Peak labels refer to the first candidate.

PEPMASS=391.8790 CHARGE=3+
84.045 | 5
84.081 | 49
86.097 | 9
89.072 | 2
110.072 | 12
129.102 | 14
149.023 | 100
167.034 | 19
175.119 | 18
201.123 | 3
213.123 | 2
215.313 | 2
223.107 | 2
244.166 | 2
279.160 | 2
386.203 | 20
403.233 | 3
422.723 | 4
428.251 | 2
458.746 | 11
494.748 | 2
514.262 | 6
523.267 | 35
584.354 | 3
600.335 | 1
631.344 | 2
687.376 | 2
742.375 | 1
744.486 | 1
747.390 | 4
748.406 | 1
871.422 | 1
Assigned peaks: 84.081: K-NH3 immonium, 523.267: y8^2, 386.203: b6^2, 175.119: y1, 458.746: y7^2, 86.097: L/I immonium, 514.262: y8-H2O^2, 84.045: E-H2O immonium, 403.233: y3, 631.344: y5
Leading candidate: KEERDLVER, very strong, 99%
Precursor error: +0.2 ppm; Bond coverage: 5 of 8; Residues the ladder does not order: E3-R4, D5-L6, V7-E8

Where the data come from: The biological material was derived from Mus musculus. Recorded for this sample: material: nuclear extract; extract: GFP-trap immunoprecipitate. Peptides were produced with trypsin as the protease. The mass spectrometer used was Q Exactive HF-X, with HCD as the fragmentation method.